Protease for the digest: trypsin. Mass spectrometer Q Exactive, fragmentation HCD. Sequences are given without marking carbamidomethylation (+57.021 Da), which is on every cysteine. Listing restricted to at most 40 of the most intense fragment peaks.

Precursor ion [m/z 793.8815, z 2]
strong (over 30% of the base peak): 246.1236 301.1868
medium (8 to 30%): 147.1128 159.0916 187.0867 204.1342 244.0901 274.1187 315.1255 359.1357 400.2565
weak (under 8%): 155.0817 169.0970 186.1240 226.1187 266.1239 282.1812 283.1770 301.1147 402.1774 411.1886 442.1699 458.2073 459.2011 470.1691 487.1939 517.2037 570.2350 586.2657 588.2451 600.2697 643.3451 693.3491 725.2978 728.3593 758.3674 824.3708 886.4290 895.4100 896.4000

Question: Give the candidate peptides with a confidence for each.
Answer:
1. SWQDAIQDGWVPGK 0.99

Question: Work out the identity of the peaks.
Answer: y1 (147.1128); y2 (204.1342); y3 (301.1868); y4 (400.2565); b2 (274.1187); b3 (402.1774); b4 (517.2037); b5 (588.2451); y2-H2O (186.1240); y3-H2O (283.1770); b5-H2O (570.2350); a2 (246.1236); PG internal (155.0817); QDG internal (301.1147); DGW internal (359.1357); QDGW internal (487.1939); imm. W (159.0916)

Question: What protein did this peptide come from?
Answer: Ketol-acid reductoisomerase, mitochondrial (MMYC01_202957, A0A175WE38), residues 123 to 136.